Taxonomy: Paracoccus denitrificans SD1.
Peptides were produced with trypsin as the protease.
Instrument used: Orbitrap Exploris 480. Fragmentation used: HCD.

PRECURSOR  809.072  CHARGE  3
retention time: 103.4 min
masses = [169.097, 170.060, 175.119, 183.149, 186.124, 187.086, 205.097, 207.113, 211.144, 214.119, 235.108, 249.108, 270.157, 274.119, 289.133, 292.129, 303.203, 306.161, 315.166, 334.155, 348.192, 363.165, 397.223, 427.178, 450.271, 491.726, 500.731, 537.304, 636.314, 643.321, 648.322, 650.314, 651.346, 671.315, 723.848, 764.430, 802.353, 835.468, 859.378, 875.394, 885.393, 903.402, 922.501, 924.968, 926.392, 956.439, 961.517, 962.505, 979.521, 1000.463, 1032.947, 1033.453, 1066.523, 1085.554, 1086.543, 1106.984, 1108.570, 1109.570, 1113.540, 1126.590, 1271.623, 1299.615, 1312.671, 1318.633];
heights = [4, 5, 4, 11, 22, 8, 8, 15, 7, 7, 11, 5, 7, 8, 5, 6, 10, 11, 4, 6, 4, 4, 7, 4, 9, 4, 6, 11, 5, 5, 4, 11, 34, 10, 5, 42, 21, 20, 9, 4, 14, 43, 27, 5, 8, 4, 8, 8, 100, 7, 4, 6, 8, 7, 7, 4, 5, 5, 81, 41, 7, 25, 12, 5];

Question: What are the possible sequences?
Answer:
* SFLEGHMTPIWFGSAINSFGVK	99%

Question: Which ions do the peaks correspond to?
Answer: 979.521: y10, 1113.540: b10, 903.402: b8, 764.430: y7, 1126.590: y11, 651.346: y6, 922.501: y9, 1299.615: b11, 802.353: b7, 835.468: y8, 207.113: a2, 885.393: b8-H2O, 1312.671: y12, 235.108: b2, 537.304: y5, 183.149: int. PI-CO, 306.161: int. WF-CO, 650.314: b11^2+, 303.203: y3, 671.315: b6, 450.271: y4, 205.097: int. FG, 961.517: y10-H2O, 274.119: int. FGS-H2O, 211.144: int. PI, 1000.463: b9, 1271.623: a11, 397.223: int. PIW, 292.129: int. FGS, 334.155: int. WF, 500.731: b9^2+, 1109.570: y11-NH3, 723.848: b12^2+, 643.321: a6, 1108.570: y11-H2O, 491.726: b9-H2O^2+, 648.322: y12-NH3^2+, 363.165: int. FGSA, 427.178: int. GHMT, 315.166: int. INS, 348.192: b3

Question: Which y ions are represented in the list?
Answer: y3, y4, y5, y6, y7, y8, y9, y10, y11 and y12.

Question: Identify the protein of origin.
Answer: Peptide chain release factor 3 (prfC, A1B0I9), residues 246 to 267.

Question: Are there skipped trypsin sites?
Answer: Zero.